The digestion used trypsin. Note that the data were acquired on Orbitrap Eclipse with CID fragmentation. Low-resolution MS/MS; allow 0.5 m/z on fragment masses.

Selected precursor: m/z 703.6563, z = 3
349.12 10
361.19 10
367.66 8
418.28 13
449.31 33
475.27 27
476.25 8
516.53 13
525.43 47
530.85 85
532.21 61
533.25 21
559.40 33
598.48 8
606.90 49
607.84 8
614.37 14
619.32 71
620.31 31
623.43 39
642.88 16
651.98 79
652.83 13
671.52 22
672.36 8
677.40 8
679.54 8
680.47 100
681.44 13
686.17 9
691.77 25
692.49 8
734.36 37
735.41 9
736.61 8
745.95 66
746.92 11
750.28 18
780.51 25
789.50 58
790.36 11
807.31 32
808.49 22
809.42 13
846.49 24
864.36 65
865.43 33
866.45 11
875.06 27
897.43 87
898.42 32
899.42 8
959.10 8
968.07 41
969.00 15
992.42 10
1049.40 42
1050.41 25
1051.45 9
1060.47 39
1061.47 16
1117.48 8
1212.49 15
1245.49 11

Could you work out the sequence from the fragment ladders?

Neutral precursor mass: 2107.947 Da, from m/z 703.6563 at charge 3+.

The y series is read from the C-terminus and starts from water plus a proton (19.018):
y2 361.19: +342.17 = a gap consistent with R + W
y3 418.28: +57.09 = G
y4 475.27: +56.99 = G
y5 532.21: +56.94 = G
y6 619.32: +87.11 = S
y7 750.28: +130.96 = M
y8 807.31: +57.03 = G
y9 864.36: +57.05 = G
y10 992.42: +128.06 = Q
y11 1049.40: +56.98 = G
y12 1212.49: +163.09 = Y
From the last y ion up to MH+: 896.46 = a gap consistent with C(+57.02) + K(+304.21), after taking off the terminal +304.21

b series, reading in from the N-terminus, initial value a proton (1.007):
b? 677.40: +676.39 = a mass that would fit W + W, after taking off the terminal +304.21
b? 734.36: +56.96 = G
b? 897.43: +163.07 = Y
b? 1060.47: +163.04 = Y
b? 1117.48: +57.01 = G
b? 1245.49: +128.01 = Q

What the steps support is <gap 676.39>GYYGQGGMSGGG<gap 342.17>; they leave the rest open.

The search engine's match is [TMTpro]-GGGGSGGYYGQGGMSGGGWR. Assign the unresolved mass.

676.39: [TMTpro]-GGGGSG, 676.346 by calculation
342.17: WR, 342.180 by calculation
Its calculated mass is 2107.945 Da, and the precursor gives 2107.947.

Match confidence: 99%
Fragment assignments: 361.19 y2+ | 367.66 b7++ | 418.28 y3+ | 475.27 y4+ | 525.43 y11++ | 532.21 y5+ | 559.40 b10++ | 598.48 y12-NH3++ | 606.90 y12++ | 614.37 b11-H2O++ | 619.32 y6+ | 623.43 b11++ | 642.88 b12-H2O++ | 651.98 b12++ | 671.52 b13-H2O++ | 677.40 b6+ | 680.47 b13++ | 734.36 b7+ | 735.41 b7+ isotope | 745.95 b14++ | 750.28 y7+ | 780.51 b15-H2O++ or y16-NH3++ | 789.50 b15++ | 807.31 y8+ | 808.49 y8+ isotope | 846.49 b17++ | 864.36 y9+ | 865.43 y9+ isotope | 875.06 b18++ | 897.43 b8+ | 898.42 b8+ isotope | 959.10 b19-H2O++ | 968.07 b19++ | 992.42 y10+ | 1049.40 y11+ | 1050.41 y11+ isotope | 1060.47 b9+ | 1061.47 b9+ isotope | 1117.48 b10+ | 1212.49 y12+ | 1245.49 b11+